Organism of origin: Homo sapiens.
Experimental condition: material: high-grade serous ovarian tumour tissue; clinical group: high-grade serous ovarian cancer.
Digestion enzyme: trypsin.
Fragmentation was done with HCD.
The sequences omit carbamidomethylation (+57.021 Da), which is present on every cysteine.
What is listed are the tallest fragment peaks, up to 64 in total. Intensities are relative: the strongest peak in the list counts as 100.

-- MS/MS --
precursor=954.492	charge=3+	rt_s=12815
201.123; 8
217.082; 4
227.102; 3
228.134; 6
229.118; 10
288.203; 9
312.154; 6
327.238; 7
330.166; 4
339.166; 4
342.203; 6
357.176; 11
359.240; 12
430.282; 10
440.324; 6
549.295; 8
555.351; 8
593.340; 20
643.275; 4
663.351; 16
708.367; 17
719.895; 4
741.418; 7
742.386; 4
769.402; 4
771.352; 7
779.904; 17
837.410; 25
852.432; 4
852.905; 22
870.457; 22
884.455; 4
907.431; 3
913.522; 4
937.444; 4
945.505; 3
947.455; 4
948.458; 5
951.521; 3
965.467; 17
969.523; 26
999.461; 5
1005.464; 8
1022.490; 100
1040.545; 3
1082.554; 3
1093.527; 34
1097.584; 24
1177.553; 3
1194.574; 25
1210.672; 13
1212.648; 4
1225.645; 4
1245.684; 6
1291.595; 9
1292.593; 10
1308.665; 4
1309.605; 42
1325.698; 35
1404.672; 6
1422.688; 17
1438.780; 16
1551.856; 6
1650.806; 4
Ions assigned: 288.20: y2 +IR, 359.24: y3 +A, 430.28: y4 +A, 593.34: y5 +Y, 708.37: y6 +D, 837.41: y7 +E, 965.47: y8 +Q, 1022.49: y9 +G, 1093.53: y10 +A, 1194.57: y11 +T, 1309.61: y12 +D, 1422.69: y13 +L, 1650.81: y15 +DI, 327.24: b3 +KVV, 440.32: b4 +L, 555.35: b5 +D, 741.42: b7 +GE, 870.46: b8 +E, 969.52: b9 +V, 1097.58: b10 +Q, 549.30: b10^2, 1210.67: b11 +I, 1325.70: b12 +D, 663.35: b12^2, 1438.78: b13 +I, 719.90: b13^2, 1551.86: b14 +L, 947.46: y8-H2O, 1005.46: y9-NH3, 1177.55: y11-NH3, 1291.60: y12-H2O, 1404.67: y13-H2O, 951.52: b9-H2O, 1308.67: b12-NH3, 201.12: int(LD-CO), 217.08: int(DT), 228.13: int(VQ), 229.12: int(LD), 312.15: int(LDT-H2O), 330.17: int(LDT), 339.17: int(EVQ-H2O), 342.20: int(IDI), 357.18: int(EVQ), 948.46: y8-H2O+i, 1292.59: y12-H2O+i
Proposed peptide: KVVLDGEEVQIDILDTAGQEDYAAIR selected as M+1 - highly likely
Formula: C124H202N32O45
Backbone bonds with an ion: 21 of 25
Measured neutral mass: 2860.454 Da (M+1 peak)